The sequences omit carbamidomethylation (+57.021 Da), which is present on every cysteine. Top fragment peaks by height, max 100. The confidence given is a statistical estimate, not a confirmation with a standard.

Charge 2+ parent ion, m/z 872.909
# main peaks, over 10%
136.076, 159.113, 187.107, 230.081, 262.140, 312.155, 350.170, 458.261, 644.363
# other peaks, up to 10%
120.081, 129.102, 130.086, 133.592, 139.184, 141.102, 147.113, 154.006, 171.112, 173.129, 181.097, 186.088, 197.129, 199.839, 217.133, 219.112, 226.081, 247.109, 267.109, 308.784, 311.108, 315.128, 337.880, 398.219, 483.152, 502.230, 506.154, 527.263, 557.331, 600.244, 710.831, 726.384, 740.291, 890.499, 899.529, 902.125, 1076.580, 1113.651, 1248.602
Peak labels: 147.11 y1; 262.14 y2; 458.26 y4; 557.33 y5; 644.36 y6; 890.50 y8; 1248.60 y12; 187.11 b2; 350.17 b3; 740.29 b7; 129.10 y1-H2O; 130.09 y1-NH3; 159.11 a2; 197.13 VP internal; 311.11 YM[+15.9949] internal; 312.16 PVD internal; 483.15 YM[+15.9949]GD internal; 120.08 imm(F); 136.08 imm(Y)
Candidate: SVYM[+15.9949]GDADFVSVPVDK (prob. 0.99)
Matched intensity: 74%; Backbone bonds with an ion: 10 of 15; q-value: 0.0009; Neutral mass: 1743.803 Da; Order not shown by the fragments: S1-V2, G5-A7, F9-V10, P13-V14

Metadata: Sample conditions: organism: Helicobacter pylori. The sample was digested using trypsin.